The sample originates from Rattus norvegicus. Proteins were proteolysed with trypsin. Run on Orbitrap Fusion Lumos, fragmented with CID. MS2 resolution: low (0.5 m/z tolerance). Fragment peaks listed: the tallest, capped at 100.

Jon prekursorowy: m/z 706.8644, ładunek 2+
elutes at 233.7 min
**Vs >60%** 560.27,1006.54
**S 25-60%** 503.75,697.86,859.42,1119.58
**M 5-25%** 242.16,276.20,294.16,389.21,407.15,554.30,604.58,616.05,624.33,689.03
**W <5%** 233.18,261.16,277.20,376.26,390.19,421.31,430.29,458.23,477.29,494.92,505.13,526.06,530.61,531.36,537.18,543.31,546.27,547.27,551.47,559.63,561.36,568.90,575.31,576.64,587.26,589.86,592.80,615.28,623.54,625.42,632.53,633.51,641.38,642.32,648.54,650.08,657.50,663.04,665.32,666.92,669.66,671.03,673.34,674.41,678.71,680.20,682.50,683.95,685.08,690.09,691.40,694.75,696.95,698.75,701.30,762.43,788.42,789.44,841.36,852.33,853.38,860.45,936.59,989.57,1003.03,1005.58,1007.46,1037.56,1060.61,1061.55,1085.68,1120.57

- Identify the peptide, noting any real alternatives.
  {"(+229.16)-LDENSAFLQF": "confident, 99%"}

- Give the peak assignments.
  276.20 y2-H2O+; 294.16 y2+; 389.21 y3-H2O+; 407.15 y3+; 554.30 y4+; 587.26 b3+; 697.86 parent-H2O++; 788.42 b5+; 789.44 b5+ 13C; 859.42 b6+; 860.45 b6+ 13C; 1006.54 b7+; 1007.46 b7+ 13C; 1119.58 b8+; 1120.57 b8+ 13C

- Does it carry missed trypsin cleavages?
  Missed sites: 0.